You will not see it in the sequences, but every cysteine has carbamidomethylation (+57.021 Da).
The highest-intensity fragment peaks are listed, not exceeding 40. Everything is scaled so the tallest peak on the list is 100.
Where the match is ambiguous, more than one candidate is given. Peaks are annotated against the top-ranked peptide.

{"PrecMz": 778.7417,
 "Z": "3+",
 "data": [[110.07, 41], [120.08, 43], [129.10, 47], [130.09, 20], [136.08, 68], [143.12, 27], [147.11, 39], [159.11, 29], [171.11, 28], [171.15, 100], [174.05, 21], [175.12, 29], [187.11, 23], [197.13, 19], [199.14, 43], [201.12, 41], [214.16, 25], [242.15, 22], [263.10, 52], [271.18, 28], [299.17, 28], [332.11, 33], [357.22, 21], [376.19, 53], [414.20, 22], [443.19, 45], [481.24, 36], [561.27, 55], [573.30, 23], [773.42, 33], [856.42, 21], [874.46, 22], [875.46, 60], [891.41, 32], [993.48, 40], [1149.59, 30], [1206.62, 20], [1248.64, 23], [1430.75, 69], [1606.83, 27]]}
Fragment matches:
110.07  H immonium
120.08  F immonium
129.10  y1-H2O
130.09  y1-NH3
136.08  Y immonium
147.11  y1
171.15  a2
199.14  b2
376.19  int(FID)
481.24  y4
856.42  y7
993.48  y8
1248.64  y11
1606.83  y15
Best hit: VVSTNNLSTGLVGVHFIDYGNK [fairly confident]
PTMs: none
Molecular formula: C104H164N28O33
Cleavages seen: 7 of 21
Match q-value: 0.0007

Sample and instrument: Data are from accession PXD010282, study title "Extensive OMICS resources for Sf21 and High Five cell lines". The study's record names Spodoptera frugiperda and Trichoplusia ni. Recorded for this sample: strain: Sf21; material: cells; extract: tryptic peptides, high pH reversed-phase prefractionated; method: MaxQuant Andromeda peak list, HCD FTMS. Proteins were subjected to digestion with trypsin. Peaks come from MaxQuant's processed lists, in which most multiply charged fragments are given as 1+.